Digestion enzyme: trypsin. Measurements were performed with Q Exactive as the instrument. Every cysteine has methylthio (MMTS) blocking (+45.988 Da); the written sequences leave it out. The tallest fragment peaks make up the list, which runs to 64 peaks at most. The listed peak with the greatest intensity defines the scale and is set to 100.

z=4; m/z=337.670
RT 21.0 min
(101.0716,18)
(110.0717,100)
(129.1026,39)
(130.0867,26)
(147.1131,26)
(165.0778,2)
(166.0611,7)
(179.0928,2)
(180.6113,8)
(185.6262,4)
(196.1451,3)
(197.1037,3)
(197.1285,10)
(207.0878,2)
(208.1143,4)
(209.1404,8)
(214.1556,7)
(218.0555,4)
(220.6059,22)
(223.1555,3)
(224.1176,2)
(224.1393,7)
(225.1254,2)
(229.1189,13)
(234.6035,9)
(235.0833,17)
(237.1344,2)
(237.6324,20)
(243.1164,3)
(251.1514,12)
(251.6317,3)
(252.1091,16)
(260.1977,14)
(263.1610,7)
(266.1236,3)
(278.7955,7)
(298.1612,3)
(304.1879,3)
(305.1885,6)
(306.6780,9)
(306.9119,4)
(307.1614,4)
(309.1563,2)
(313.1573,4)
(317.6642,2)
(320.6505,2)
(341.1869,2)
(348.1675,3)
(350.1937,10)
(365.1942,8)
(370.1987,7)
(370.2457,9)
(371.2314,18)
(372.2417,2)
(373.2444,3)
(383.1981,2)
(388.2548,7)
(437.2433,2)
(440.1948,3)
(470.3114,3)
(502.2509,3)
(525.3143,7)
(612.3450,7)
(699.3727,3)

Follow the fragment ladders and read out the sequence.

A precursor at m/z 337.670 with charge 4+ means a neutral mass of 1346.651 Da.

The y series is read from the C-terminus and starts from water plus a proton (19.018):
y1 147.1131: +128.0953 = K
y2 260.1977: +113.0846 = L/I
y3 388.2548: +128.0571 = Q
y4 525.3143: +137.0595 = H
y5 612.3450: +87.0307 = S
y6 699.3727: +87.0277 = S
Last y -> MH+ (whole peptide): 648.29 = a gap, left open

b ions in order from the N-terminus, measured from a proton (1.007):
b2 252.1091: +251.1018 = a gap that fits H + N (order open)
b3 365.1942: +113.0851 = L/I
b4 502.2509: +137.0567 = H

From b 502.2509, y 699.3727 and the neutral mass: 147.04 = M(+15.99)

Combined: <251.1018>LHM(+15.99)SSHQLK. These steps give only the mass of each gap. L stands for leucine or isoleucine, which have the same mass.

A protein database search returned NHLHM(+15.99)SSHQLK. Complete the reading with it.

NH accounts for the 251.1018 gap (calc. 251.102).
Calculated mass 1346.651 Da; observed 1346.651 Da.

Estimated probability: 99%
Fragment assignments: imm. H at 110.0717 | y1-H2O at 129.1026 | y1-NH3 at 130.0867 | y1 at 147.1131 | imm. Q at 101.0716 | y3-NH3 at 371.2314 | b2-NH3 at 235.0833 | b2 at 252.1091 | y2 at 260.1977 | internal-HL at 251.1514 | y6++ at 350.1937 | y3-H2O at 370.2457 | y5++ at 306.6780 | b3 at 365.1942 | y5 at 612.3450 | y4++ at 263.1610 | y3 at 388.2548 | y4 at 525.3143 | internal-HL-CO at 223.1555 | b4++ at 251.6317 | internal-HQ at 266.1236 | b4-NH3++ at 243.1164 | y5-NH3++ at 298.1612 | b3-NH3 at 348.1675 | b4 at 502.2509 | y6 at 699.3727 | y6-H2O++ at 341.1869 | a2 at 224.1176